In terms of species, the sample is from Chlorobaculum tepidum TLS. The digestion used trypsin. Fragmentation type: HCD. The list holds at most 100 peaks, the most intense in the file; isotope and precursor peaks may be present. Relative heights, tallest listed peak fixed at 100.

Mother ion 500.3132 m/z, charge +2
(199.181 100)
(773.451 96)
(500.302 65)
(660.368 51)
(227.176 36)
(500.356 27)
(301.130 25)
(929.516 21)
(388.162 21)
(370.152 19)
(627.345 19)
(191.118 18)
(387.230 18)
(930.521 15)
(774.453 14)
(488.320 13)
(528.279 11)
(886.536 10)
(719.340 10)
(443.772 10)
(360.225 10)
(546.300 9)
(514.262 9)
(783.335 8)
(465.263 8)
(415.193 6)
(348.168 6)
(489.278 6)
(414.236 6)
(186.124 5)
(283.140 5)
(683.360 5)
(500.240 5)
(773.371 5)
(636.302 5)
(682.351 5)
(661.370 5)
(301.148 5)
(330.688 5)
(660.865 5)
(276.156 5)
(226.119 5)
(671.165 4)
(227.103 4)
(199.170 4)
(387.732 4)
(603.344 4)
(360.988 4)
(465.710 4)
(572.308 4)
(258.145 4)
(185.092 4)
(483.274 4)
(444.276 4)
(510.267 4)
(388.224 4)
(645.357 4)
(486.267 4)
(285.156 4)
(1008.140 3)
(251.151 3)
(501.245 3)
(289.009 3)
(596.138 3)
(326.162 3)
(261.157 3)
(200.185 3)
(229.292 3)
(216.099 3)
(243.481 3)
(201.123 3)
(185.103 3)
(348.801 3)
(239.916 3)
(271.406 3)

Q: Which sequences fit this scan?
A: IILGDKNVK [99%]

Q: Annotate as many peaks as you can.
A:
  360.225 y3
  488.320 y4
  603.344 y5
  660.368 y6
  330.688 y6^2
  773.451 y7
  387.230 y7^2
  886.536 y8
  443.772 y8^2
  227.176 b2
  199.181 a2
  414.236 int LGDK
  415.193 int GDKN
  200.185 a2+i
  387.732 y7^2+i
  444.276 y8^2+i
  661.370 y6+i
  774.453 y7+i

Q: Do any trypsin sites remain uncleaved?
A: Cleavage was missed after K6, for a total of 1.

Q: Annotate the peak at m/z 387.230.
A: The peak at m/z 387.230 is the ion y7^2, which here means the last 7 residues (LGDKNVK), charge 2+.

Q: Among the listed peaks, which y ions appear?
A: y3, y4, y5, y6, y7 and y8.